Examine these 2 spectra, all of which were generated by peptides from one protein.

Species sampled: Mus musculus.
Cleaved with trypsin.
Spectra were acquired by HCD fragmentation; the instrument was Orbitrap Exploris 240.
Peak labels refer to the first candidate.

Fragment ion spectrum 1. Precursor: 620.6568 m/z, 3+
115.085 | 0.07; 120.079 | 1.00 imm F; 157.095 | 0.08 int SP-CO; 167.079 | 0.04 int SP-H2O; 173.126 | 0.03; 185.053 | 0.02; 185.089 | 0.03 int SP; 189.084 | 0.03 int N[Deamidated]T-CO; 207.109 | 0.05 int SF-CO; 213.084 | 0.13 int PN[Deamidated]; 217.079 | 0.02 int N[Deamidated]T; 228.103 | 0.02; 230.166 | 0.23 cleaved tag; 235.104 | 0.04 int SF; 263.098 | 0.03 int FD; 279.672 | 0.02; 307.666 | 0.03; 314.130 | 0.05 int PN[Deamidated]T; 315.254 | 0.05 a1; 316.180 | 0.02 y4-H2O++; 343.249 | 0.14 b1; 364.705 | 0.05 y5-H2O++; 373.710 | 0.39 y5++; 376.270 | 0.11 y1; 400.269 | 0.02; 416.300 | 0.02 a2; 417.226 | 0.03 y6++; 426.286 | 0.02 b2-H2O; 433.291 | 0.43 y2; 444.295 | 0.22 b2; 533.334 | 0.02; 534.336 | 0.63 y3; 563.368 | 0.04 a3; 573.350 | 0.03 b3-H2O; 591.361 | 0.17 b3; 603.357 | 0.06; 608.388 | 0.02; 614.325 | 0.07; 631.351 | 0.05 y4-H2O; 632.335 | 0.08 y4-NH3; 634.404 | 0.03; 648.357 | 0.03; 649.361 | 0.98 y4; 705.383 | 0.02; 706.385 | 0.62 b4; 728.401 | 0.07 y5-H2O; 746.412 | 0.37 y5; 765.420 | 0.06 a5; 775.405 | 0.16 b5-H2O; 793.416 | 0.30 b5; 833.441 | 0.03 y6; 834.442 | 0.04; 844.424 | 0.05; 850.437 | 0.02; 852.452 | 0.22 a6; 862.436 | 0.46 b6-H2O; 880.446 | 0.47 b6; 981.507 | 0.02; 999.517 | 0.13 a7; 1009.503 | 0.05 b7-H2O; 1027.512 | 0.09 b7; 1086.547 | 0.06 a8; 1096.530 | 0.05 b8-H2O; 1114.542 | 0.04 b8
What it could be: {"[TMT6plex]-LTFDSSFSPN[Deamidated]TGK[TMT6plex]": "very high, 99%"}

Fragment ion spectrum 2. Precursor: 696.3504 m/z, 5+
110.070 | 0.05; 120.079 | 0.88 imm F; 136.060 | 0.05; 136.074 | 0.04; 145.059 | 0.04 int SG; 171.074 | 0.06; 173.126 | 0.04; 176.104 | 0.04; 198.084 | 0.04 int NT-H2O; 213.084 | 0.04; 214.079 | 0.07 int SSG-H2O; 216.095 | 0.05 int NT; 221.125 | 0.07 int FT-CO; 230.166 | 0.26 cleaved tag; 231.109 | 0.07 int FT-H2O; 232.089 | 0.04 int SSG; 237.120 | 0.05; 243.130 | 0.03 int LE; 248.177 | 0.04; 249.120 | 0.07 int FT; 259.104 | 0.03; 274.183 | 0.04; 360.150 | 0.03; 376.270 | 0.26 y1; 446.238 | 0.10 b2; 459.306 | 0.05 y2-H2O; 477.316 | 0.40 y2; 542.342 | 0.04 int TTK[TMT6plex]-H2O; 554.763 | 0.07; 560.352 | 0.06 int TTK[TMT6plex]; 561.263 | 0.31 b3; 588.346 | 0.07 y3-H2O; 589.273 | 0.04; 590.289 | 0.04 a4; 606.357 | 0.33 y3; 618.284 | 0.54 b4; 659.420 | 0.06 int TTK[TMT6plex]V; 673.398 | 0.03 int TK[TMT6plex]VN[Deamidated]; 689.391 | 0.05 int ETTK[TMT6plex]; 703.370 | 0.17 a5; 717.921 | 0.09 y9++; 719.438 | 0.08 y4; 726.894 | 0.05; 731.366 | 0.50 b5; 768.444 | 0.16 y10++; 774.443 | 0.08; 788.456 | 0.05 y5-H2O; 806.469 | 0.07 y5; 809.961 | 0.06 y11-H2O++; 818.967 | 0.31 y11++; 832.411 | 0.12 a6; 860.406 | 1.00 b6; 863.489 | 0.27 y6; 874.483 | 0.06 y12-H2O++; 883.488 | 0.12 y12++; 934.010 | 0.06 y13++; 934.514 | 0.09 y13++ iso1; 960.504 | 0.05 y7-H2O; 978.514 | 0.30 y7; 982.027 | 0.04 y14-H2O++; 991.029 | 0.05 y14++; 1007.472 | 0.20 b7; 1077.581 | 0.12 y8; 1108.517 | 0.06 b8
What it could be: {"[TMT6plex]-SEN[Deamidated]GLEFTSSGSANTETTK[TMT6plex]VN[Deamidated]GSLETK[TMT6plex]": "very high, 99%"}

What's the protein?
Non-selective voltage-gated ion channel VDAC1 (Vdac1, Q60932).

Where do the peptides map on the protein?
SENGLEFTSSGSANTETTKVNGSLETK (48-74), LTFDSSFSPNTGK (110-122).

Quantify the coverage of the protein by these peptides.
Out of 296 residues, 40; that is 14%.